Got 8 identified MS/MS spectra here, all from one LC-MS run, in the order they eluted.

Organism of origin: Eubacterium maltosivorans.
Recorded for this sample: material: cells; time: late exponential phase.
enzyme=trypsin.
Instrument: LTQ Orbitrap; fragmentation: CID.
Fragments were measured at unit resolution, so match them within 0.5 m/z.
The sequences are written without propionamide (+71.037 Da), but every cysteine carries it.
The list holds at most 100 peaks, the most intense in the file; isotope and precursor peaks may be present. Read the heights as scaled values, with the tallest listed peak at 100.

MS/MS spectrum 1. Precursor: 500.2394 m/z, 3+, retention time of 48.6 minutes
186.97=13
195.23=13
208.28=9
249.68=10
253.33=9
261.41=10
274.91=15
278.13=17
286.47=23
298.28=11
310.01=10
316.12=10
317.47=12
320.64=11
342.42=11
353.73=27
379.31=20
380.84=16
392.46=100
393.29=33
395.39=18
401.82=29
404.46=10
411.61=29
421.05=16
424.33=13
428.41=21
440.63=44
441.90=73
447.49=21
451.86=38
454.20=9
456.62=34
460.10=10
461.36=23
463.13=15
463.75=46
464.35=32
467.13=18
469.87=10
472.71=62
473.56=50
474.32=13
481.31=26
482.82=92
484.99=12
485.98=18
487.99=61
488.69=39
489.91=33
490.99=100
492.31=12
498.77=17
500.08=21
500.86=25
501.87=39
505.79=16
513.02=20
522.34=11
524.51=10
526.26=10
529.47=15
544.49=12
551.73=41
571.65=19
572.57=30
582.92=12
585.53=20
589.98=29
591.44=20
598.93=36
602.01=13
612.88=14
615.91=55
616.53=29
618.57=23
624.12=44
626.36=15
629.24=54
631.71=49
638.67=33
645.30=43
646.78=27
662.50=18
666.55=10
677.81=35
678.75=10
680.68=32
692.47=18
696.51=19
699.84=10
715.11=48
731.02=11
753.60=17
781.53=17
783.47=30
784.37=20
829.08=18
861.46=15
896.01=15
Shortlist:
1. ATNTEVVSCEFAR selected as M+1 (confidence 95%)
Peak labels: y7^2 = 441.90, y8^2 = 490.99, b7 = 715.11, b9^2 = 488.69, y6^2 or b8-H2O^2 = 392.46

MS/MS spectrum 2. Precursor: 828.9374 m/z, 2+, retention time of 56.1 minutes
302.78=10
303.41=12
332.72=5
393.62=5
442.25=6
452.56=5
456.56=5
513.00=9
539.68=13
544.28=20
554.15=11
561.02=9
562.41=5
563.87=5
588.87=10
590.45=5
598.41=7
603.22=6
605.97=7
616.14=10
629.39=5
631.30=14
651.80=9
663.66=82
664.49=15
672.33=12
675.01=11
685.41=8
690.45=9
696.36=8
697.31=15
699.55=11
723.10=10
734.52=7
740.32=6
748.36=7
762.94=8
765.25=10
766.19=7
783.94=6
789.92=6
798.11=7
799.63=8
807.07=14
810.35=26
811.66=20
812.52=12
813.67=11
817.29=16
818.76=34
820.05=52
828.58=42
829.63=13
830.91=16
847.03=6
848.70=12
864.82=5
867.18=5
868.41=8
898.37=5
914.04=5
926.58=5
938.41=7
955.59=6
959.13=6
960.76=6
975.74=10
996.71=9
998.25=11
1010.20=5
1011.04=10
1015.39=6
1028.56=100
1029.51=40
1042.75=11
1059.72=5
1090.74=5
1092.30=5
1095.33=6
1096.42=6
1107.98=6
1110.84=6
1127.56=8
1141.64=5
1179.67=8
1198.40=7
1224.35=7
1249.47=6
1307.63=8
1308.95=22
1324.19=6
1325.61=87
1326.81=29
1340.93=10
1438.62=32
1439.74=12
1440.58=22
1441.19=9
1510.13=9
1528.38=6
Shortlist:
1. MGAAPSIPLKEEVDAK selected as M+1 (confidence 99%)
Peak labels: y5 = 561.02, y6 = 690.45, y9 = 1028.56, y10 = 1141.64, y12 = 1325.61, y12^2 = 663.66, y14^2 = 734.52, y15^2 = 762.94, b14 = 1438.62, y5-NH3 = 544.28, y6-H2O = 672.33, y12-H2O = 1307.63, y9+i = 1029.51, b14+i = 1439.74

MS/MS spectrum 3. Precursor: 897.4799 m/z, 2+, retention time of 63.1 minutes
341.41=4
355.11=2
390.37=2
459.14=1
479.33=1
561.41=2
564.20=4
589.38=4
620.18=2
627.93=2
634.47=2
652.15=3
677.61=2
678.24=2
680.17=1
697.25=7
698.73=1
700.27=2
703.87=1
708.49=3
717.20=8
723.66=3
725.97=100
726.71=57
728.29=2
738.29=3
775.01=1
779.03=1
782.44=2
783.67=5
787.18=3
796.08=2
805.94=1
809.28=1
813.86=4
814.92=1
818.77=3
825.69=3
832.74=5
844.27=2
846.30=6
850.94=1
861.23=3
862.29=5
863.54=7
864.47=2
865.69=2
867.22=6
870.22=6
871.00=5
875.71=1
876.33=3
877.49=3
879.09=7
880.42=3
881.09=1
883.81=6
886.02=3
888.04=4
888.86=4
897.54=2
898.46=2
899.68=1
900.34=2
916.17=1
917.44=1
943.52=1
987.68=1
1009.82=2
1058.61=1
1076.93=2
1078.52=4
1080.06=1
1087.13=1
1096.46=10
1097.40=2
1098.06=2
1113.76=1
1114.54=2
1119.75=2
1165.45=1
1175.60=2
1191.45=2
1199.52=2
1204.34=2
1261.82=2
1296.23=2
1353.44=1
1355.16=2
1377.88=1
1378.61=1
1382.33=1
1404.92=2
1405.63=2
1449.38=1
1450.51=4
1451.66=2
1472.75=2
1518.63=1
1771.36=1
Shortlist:
1. VGADPGSISYEKSIITR selected as M+1 (confidence 99%)
Peak labels: y5 = 589.38, y6 = 717.20, y7 = 846.30, y9 = 1096.46, y13 = 1450.51, y13^2 = 725.97, y15^2 = 818.77, b8 = 697.25, y6-NH3 = 700.27, y9-H2O = 1078.52, precursor-H2O^2 = 888.04, y9+i = 1097.40, y13+i = 1451.66

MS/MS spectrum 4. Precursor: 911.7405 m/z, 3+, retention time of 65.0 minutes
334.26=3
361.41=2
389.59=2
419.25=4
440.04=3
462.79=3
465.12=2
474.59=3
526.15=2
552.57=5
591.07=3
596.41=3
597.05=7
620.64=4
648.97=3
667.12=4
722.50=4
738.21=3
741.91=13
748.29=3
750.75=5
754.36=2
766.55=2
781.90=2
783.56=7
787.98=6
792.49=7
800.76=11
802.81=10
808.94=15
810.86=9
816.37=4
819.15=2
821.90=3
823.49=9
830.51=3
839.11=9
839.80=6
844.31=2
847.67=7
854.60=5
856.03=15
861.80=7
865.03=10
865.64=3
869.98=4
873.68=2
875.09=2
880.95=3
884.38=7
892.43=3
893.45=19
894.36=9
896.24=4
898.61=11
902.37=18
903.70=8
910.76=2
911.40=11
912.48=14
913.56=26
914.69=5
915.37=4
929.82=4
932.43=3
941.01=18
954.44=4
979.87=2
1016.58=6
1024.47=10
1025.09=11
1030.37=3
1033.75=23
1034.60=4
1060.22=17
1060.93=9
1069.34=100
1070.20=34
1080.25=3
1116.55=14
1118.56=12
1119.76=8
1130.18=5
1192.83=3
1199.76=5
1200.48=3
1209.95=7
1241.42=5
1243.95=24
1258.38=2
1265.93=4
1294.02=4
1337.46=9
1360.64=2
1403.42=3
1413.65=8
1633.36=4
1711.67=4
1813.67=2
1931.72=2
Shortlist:
1. MDSYVAGQGIECSKFEDYHGEPAK selected as M+1 (confidence 85%)
2. MDSYVAGQ(deam)GIECSKFEDYHGEPAK (confidence 10%)
Deamidation and a 13C precursor both add about 1 Da.
Peak labels (first sequence): y14^2 = 856.03, y16^2 = 941.01, y18^2 = 1033.75, y19^2 = 1069.34, y20^2 = 1118.56, y22^2 = 1243.95, b5 = 596.41, b15^2 = 844.31, b17 = 1931.72, b19^2 = 1116.55, b22^3 = 839.11, y18-H2O^2 = 1024.47, y19-H2O^2 = 1060.22, y22-H2O^3 = 823.49, b9-NH3 = 892.43, y21^3 or b21-H2O^3 = 800.76

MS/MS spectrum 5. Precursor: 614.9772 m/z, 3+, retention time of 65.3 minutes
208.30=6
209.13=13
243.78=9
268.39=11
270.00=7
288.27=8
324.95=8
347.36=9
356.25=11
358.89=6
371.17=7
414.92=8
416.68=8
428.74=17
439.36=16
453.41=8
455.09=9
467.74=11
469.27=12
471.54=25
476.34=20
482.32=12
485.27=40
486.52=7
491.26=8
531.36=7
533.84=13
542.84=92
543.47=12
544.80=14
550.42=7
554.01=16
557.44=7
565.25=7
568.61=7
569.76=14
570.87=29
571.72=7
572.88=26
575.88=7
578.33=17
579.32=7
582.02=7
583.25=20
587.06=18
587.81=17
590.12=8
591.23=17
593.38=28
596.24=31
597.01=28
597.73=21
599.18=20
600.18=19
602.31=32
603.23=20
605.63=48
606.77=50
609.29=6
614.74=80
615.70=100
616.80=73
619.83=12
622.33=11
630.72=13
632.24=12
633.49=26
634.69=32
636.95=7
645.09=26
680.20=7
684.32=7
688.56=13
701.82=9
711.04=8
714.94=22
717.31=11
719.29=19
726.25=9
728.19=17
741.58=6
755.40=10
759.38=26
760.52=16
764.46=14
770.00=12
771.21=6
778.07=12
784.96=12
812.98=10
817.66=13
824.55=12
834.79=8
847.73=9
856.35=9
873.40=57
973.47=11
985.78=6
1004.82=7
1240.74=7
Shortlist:
1. AHNKEEFIDGVNEALR selected as M+1 (confidence 98%)
Peak labels: y2 = 288.27, y5 = 602.31, y8 = 873.40, y14^2 = 817.66, y15^3 = 591.23, b2 = 209.13, b7 = 856.35, b8^2 = 485.27, b9^2 = 542.84, b11 = 1240.74, b14^2 = 778.07, b15^2 = 834.79, y6-NH3 = 684.32

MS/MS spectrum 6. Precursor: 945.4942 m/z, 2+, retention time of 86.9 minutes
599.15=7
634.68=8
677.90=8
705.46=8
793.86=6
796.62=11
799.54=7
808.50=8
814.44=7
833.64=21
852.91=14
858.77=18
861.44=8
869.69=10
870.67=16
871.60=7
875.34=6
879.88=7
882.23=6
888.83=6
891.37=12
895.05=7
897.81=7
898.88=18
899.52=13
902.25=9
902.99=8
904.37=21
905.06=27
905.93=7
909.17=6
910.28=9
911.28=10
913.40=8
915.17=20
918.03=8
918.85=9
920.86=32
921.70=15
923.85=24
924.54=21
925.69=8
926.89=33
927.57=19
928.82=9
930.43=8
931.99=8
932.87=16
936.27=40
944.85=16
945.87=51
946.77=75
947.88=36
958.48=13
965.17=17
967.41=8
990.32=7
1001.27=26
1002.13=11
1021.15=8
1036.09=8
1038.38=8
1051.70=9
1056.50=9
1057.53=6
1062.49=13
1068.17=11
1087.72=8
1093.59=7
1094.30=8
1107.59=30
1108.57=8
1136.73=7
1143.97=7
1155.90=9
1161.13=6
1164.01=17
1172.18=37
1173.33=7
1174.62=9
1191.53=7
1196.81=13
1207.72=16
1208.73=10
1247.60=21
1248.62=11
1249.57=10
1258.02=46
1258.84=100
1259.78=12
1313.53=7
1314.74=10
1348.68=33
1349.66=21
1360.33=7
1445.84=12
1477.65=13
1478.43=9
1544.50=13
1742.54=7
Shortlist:
1. ALNLETGEEVKEMVQAK selected as M+1 (confidence 98%)
Peak labels: y6 = 705.46, y7 = 833.64, y11 = 1247.60, y12 = 1348.68, y13 = 1477.65, y15^2 = 852.91, b10 = 1056.50, b12 = 1313.53, b10-H2O = 1038.38, precursor-H2O^2 = 936.27, b10+i = 1057.53, y11+i = 1248.62, y12+i = 1349.66

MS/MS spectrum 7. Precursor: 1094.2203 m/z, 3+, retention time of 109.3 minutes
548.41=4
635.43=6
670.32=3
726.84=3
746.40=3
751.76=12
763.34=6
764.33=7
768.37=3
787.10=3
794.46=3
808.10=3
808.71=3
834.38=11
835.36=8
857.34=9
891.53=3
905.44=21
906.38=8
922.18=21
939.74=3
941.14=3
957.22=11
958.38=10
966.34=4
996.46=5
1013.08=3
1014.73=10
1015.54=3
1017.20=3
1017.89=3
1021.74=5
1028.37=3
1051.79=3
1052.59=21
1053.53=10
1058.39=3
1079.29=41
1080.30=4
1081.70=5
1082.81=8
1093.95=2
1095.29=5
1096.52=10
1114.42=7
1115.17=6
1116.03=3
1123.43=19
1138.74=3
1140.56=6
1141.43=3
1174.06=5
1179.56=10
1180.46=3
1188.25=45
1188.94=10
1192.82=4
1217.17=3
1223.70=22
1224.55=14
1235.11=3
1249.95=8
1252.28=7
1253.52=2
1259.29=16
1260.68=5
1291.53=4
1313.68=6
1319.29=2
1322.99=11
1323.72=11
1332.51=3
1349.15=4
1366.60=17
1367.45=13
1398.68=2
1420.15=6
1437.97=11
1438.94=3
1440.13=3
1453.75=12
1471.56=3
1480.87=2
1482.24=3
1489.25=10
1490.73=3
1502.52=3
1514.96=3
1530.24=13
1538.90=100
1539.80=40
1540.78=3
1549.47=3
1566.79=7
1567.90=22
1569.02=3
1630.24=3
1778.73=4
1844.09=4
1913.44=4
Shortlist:
1. KALEKAGLTIDDMDLVEANEAFAAQSCAVGK selected as M+1 (confidence 99%)
Peak labels: y5 = 548.41, y6 = 635.43, y7 = 763.34, y8 = 834.38, y9 = 905.44, y10 = 1052.59, y11 = 1123.43, y13 = 1366.60, y15 = 1566.79, y17 = 1778.73, y19^2 = 1013.08, y23^2 = 1235.11, b11 = 1140.56, b14^2 = 751.76, b15^2 = 808.10, b16^2 = 857.34, b17^2 = 922.18, b19^2 = 1014.73, b20^2 = 1079.29, b22^2 = 1188.25, b23^2 = 1223.70, b24^2 = 1259.29, b25^2 = 1322.99, b27^2 = 1453.75, b28^2 = 1489.25, b29^2 = 1538.90, b8-NH3 = 794.46, b22-NH3^2 or b22-H2O^2 = 1179.56, b29-NH3^2 or b29-H2O^2 = 1530.24, y9+i = 906.38, y10+i = 1053.53, b11+i = 1141.43, y13+i = 1367.45

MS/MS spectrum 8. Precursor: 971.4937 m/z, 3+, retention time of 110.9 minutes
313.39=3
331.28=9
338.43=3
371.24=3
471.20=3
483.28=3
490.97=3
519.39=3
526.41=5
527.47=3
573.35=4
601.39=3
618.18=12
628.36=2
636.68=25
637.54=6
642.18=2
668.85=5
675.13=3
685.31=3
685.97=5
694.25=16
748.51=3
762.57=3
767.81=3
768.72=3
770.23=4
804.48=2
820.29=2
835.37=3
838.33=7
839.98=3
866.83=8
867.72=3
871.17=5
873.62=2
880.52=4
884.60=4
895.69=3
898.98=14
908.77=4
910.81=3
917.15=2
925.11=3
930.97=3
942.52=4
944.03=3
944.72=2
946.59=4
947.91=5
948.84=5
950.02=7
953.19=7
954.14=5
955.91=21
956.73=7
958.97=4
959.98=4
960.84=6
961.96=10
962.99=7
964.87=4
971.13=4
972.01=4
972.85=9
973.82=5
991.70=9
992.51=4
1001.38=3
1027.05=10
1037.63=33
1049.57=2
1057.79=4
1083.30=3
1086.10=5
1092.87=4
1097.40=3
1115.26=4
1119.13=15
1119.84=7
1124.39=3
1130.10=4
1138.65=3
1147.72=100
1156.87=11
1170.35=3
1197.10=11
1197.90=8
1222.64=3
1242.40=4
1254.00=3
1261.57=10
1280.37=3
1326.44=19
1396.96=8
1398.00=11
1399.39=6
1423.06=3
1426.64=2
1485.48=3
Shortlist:
1. FIEEVGYYNPCVEPAELKLDAEAIK selected as M+1 (confidence 90%)
Peak labels: y3 = 331.28, y13 = 1426.64, y16^2 = 898.98, y17^2 = 955.91, y18^2 = 1037.63, y19^2 = 1119.13, y20^2 = 1147.72, y21^2 = 1197.10, y22^2 = 1261.57, b5 = 618.18, b6 = 675.13, b7 = 838.33, b8 = 1001.38, b12 = 1485.48, b7-H2O = 820.29, b9-H2O = 1097.40, y23^2 or b23^2 = 1326.44